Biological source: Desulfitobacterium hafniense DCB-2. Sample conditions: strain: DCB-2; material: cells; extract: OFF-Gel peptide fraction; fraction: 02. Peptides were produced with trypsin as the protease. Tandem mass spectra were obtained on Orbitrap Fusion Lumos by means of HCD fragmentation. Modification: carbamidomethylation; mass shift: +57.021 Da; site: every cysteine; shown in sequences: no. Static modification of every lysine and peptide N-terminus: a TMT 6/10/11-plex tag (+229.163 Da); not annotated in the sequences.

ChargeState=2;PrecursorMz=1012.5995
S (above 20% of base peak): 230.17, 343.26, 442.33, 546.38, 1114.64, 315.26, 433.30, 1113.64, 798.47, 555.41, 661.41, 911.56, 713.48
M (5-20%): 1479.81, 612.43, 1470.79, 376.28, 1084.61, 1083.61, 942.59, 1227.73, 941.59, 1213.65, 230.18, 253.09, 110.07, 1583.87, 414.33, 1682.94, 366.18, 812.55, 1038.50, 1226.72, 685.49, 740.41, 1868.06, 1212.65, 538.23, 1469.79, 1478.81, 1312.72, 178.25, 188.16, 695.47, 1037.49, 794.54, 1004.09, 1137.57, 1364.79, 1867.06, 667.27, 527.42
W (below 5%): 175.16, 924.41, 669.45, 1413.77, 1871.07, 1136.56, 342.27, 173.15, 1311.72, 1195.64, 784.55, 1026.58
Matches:
1) IVLGTVEGDIHDIGK	strong, 95%
2) IVLGTVEGDLHDIGK	very weak, 5%
Modified residues: only the fixed ones
Calculated mass: 2023.1719 Da
Precursor error: +6.2 ppm
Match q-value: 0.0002
Residues the ladder does not order: none
Ion assignments under the best match: 110.07 [immonium H], 230.17 [whole tag], 253.09 [internal-HD], 315.26 [a1], 343.26 [b1], 366.18 [internal-DIH], 376.28 [y1], 414.33 [a2], 433.30 [y2], 442.33 [b2], 527.42 [a3], 546.38 [y3], 555.41 [b3], 612.43 [b4], 661.41 [y4], 685.49 [a5], 695.47 [b5-H2O], 713.48 [b5], 784.55 [a6], 794.54 [b6-H2O], 798.47 [y5], 812.55 [b6], 911.56 [y6], 941.59 [b7], 942.59 [b7 M+1], 1004.09 [prec-NH3(2+)], 1026.58 [y7], 1083.61 [y8], 1084.61 [y8 M+1], 1113.64 [b9], 1114.64 [b9 M+1], 1212.65 [y9], 1213.65 [y9 M+1], 1226.72 [b10], 1227.73 [b10 M+1], 1311.72 [y10], 1469.79 [y12], 1478.81 [b12]